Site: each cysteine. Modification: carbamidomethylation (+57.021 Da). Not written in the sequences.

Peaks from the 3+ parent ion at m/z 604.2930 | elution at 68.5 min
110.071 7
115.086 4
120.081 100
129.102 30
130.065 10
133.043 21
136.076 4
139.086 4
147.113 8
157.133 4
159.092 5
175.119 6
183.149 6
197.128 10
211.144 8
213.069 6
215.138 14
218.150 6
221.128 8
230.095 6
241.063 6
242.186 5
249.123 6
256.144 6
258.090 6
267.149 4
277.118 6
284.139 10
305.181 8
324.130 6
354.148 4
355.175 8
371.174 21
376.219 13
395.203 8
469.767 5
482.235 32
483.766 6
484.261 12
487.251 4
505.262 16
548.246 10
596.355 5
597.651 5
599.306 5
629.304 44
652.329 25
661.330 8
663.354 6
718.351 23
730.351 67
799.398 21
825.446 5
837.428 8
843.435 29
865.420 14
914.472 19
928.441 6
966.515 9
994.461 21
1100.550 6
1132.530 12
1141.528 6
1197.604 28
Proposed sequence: Q[Deamidated]LADHLGFEFFEASAK (0.98)
Modified residues: deamidation on Q1 | Elemental formula: C84H119N19O26 | Calculated monoisotopic mass: 1809.8574 Da | Matched intensity: 43% | Stretches of unproven order: Q1-L6, G7-F8
Interpreted peaks:
110.071 7 H immonium
115.086 4 ?
120.081 100 F immonium
129.102 30 y1-H2O
130.065 10 ?
133.043 21 ?
136.076 4 ?
139.086 4 ?
147.113 8 y1
157.133 4 ?
159.092 5 ?
175.119 6 ?
183.149 6 ?
197.128 10 ?
211.144 8 ?
213.069 6 ?
215.138 14 a2
218.150 6 y2
221.128 8 ?
230.095 6 ?
241.063 6 ?
242.186 5 ?
249.123 6 ?
256.144 6 ?
258.090 6 ?
267.149 4 ?
277.118 6 ?
284.139 10 ?
305.181 8 y3
324.130 6 int(ADH)
354.148 4 ?
355.175 8 ?
371.174 21 ?
376.219 13 y4
395.203 8 ?
469.767 5 ?
482.235 32 ?
483.766 6 ?
484.261 12 ?
487.251 4 y5-H2O
505.262 16 y5
548.246 10 b5-H2O
596.355 5 ?
597.651 5 ?
599.306 5 ?
629.304 44 ?
652.329 25 y6
661.330 8 b6-H2O
663.354 6 ?
718.351 23 b7-H2O
730.351 67 ?
799.398 21 y7
825.446 5 ?
837.428 8 ?
843.435 29 ?
865.420 14 b8-H2O
914.472 19 ?
928.441 6 y8
966.515 9 ?
994.461 21 b9-H2O
1100.550 6 ?
1132.530 12 y10
1141.528 6 b10-H2O
1197.604 28 ?

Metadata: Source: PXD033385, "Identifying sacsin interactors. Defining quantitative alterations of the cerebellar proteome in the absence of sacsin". The study covers Homo sapiens and Mus musculus. Experimental condition: strain: C57BL/6; material: cerebellum; genotype: Sacs knockout; extract: whole tissue lysate (8 M urea); method: Orbitrap Exploris 480. The proteins were cleaved with trypsin. Peptides were fragmented with HCD.